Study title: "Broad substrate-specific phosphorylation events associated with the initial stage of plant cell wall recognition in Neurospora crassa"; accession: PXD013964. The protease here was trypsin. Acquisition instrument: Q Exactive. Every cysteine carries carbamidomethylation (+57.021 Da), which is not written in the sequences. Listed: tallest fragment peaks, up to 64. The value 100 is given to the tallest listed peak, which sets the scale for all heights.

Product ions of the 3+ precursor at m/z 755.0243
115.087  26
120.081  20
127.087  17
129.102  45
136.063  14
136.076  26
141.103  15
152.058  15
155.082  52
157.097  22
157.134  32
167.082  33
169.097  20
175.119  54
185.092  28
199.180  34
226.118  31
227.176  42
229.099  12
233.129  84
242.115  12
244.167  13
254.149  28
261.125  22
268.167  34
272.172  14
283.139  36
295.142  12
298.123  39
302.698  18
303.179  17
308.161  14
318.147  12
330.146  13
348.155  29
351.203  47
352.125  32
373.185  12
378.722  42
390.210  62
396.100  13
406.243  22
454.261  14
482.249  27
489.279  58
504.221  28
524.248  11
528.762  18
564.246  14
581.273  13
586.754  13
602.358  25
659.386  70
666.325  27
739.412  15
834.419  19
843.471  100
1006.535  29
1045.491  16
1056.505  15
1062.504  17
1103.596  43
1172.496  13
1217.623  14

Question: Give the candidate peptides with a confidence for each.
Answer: AIS(+79.97)PMPSPANGGPYSPGLVSQR (strong); AISPMPS(+79.97)PANGGPYSPGLVSQR (very weak)

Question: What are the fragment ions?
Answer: 175.119 [y1], 303.179 [y2], 390.210 [y3], 489.279 [y4], 602.358 [y5], 659.386 [y6], 378.722 [y7(2+)], 843.471 [y8], 1006.535 [y9], 1103.596 [y10], 1217.623 [y12], 352.125 [b3], 373.185 [y3-NH3], 739.412 [y7-NH3], 254.149 [b3-H3PO4], 351.203 [b4-H3PO4], 482.249 [b5-H3PO4], 666.325 [b7-H3PO4], 834.419 [b9-H3PO4], 1062.504 [b12-H3PO4], 157.134 [a2], 127.087 [int(GP-CO)], 141.103 [int(PA-CO)], 155.082 [int(GP)], 157.097 [int(PS-CO)], 167.082 [int(PS-H2O)], 169.097 [int(PA)], 185.092 [int(PS)], 229.099 [int(PM)], 233.129 [int(PY-CO)], 242.115 [int(SPG)], 261.125 [int(PY)], 268.167 [int(PGL)], 283.139 [int(PAN)], 318.147 [int(GPY)], 330.146 [int(PYS-H2O)], 348.155 [int(PYS)], 396.100 [int(S(+79.97)PM)], 524.248 [int(PSPANG)], 581.273 [int(PMPSPA)], 136.076 [Imm-Y]

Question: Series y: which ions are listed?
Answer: y1, y2, y3, y4, y5, y6, y7, y8, y9, y10 and y12.

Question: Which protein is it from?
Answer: Glucan synthesis regulatory protein (cot-2, P38678), residues 76 to 97.

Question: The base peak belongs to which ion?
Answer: m/z 843.471, ion y8, the last 8 residues (SPGLVSQR), charge 1+.